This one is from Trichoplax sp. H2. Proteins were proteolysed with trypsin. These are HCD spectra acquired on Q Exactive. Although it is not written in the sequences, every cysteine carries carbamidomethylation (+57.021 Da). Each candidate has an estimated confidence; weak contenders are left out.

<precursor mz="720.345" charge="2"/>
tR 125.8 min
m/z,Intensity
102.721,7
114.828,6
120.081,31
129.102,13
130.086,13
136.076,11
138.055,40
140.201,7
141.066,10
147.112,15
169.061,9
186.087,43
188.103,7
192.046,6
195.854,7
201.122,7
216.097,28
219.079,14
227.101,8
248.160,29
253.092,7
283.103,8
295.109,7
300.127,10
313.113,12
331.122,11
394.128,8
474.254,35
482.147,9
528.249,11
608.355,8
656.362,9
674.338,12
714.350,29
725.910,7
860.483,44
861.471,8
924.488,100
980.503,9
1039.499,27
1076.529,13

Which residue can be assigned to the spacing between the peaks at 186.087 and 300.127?
gap=114.040; residue=asparagine (N); residue mass=114.043

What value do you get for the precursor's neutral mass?
A neutral mass of 1438.675 Da follows from (m/z − 1.00728) × 2.

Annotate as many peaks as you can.
y1 +K 147.112
y4 +M[+15.9949]AY 528.249
y6 +SV 714.350
y8 +PI 924.488
y9 +D 1039.499
b2 +AN 186.087
b3 +N 300.127
y1-H2O 129.102
y1-NH3 130.086
y8-CH4SO 860.483
b2-NH3 169.061
b3-NH3 283.103
internal NTD-H2O 313.113
internal NTD 331.122
imm Y 136.076

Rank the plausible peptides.
ANNTDPISVM[+15.9949]AYK
Assignment confidence: confident
Alternatives: none

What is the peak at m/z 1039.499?
The peak at m/z 1039.499 is the ion y9, which here means the last 9 residues (DPISVMAYK), charge 1+.

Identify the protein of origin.
Cystathionine beta-synthase (TRIADDRAFT_30632, B3S7J1, Trichoplax adhaerens), residues 442 to 454.

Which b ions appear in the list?
b2 and b3.